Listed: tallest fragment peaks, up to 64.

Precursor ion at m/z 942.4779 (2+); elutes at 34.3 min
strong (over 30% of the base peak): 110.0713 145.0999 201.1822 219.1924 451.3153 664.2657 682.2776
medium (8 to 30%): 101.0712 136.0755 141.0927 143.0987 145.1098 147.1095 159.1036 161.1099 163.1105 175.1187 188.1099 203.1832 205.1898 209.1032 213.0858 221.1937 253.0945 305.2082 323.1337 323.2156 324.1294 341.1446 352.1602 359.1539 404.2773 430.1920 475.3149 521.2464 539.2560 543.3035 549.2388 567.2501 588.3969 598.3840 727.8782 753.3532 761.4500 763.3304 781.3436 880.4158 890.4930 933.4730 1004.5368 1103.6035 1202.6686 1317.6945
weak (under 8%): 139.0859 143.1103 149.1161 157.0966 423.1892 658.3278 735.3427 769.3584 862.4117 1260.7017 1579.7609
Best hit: ETQAHDVVNEYFK(+304.21) (99%)
Monoisotopic mass: 1882.9368 Da; Precursor error: +2.4 ppm; Share of listed intensity explained: 54%; Cleavages seen: 10 of 12; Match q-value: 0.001; From protein: 40S ribosomal protein S12 (C7M84_000487, A0A423TWD2); Position in protein: 91-103; Species: Penaeus vannamei; Observed mass: 1882.941 Da
Fragment ions:
- imm(Q), 101.07
- imm(H), 110.07
- imm(Y), 136.08
- int AH, 209.10
- b2-H2O+, 213.09
- int HD, 253.09
- int AHD, 324.13
- b3-H2O+, 341.14
- int HDV, 352.16
- b3+, 359.15
- b4+, 430.19
- y1+, 451.32
- a5+, 539.26
- y6-H2O++, 543.30
- b5-H2O+, 549.24
- b5+, 567.25
- y2+, 598.38
- b6-H2O+, 664.27
- b6+, 682.28
- y9++, 727.88
- a7+, 753.35
- y3+, 761.45
- b7-H2O+, 763.33
- b7+, 781.34
- b8-H2O+, 862.41
- b8+, 880.42
- y4+, 890.49
- prec-H2O++, 933.47
- y5+, 1004.54
- y6+, 1103.60
- y7+, 1202.67
- y8+, 1317.69

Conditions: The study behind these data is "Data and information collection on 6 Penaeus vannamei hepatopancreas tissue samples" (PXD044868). Sample source (organism): Penaeus vannamei. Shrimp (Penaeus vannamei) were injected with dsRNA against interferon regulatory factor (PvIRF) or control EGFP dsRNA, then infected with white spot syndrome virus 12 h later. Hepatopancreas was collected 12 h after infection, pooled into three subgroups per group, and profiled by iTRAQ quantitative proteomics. The sample: material: hepatopancreas; treatment: white spot syndrome virus infection; time: 12 h post infection. Digestion of the proteins employed trypsin. Instrument of acquisition: Q Exactive HF.